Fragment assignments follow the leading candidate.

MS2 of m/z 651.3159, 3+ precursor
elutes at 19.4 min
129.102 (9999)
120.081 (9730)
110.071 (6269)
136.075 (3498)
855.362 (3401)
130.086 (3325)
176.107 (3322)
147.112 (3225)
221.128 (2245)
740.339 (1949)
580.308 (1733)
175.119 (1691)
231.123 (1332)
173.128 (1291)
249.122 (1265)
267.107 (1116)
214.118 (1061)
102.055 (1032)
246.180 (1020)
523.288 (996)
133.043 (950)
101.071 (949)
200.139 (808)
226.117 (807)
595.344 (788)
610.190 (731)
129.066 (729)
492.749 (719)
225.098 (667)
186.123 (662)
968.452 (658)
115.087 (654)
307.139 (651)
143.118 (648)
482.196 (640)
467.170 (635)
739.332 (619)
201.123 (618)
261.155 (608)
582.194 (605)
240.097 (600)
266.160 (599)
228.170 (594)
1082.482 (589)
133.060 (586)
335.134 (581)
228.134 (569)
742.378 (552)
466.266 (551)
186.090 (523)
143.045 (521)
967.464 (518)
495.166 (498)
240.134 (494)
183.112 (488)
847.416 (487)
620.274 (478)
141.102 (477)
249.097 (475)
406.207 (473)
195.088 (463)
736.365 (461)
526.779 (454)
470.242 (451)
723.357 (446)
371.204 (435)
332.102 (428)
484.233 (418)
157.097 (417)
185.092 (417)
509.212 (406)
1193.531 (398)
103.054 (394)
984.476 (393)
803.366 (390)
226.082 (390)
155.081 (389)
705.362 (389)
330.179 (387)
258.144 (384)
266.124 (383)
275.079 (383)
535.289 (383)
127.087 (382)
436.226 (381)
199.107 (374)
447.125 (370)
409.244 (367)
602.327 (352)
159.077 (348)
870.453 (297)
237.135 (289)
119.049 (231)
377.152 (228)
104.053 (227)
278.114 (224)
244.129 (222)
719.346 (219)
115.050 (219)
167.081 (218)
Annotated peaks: y1 +K 147.112, y2 +V 246.180, y3 +Y 409.244, y4 +G 466.266, y5 +G 523.288, y6 +G 580.308, y7 +C(cam) 740.339, y8 +D 855.362, y9 +I 968.452, y10 +N 1082.482, b2 +FT 249.122, b6 742.378, b7 +Q 870.453, b8 +N 984.476, b8++ 492.749, y1-H2O 129.102, y1-NH3 130.086, y2-H2O 228.170, y11-NH3 1193.531, b3-H2O 330.179, b5-H2O 595.344, b8-NH3 967.464, b8-NH3++ 484.233, a2 221.128, int(GG) 115.050, int(TV-CO) 173.128, int(TV-H2O) 183.112, int(NI-CO) 200.139, int(TV) 201.123, int(NI) 228.134, int(HE-H2O) 249.097, int(KH) 266.160, int(HE) 267.107, int(C(cam)GG) 275.079, int(GGY) 278.114, int(C(cam)GGG) 332.102, int(GGGY) 335.134, int(HEQN) 509.212, Imm-Q 101.071, Imm-E 102.055, Imm-H 110.071, Imm-F 120.081, Imm-C(cam) 133.043, Imm-Y 136.075
Likeliest peptide: FTVKHEQNIDC(cam)GGGYVK
Chance of being right: 99%
Mods: carbamidomethylation on C11; Theoretical neutral mass: 1950.9258 Da; Precursor error: +0.0 ppm; Explained intensity: 68%; Protein match: Calreticulin (CALR, P27797); Observed mass: 1950.926 Da

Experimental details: The sample comes from Homo sapiens. Sample details: material: primary fibroblasts; treatment: untreated control; extract: cytoplasmic fraction; method: LC-MS/MS data-dependent, Q Exactive, label-free. Precursors were fragmented using HCD.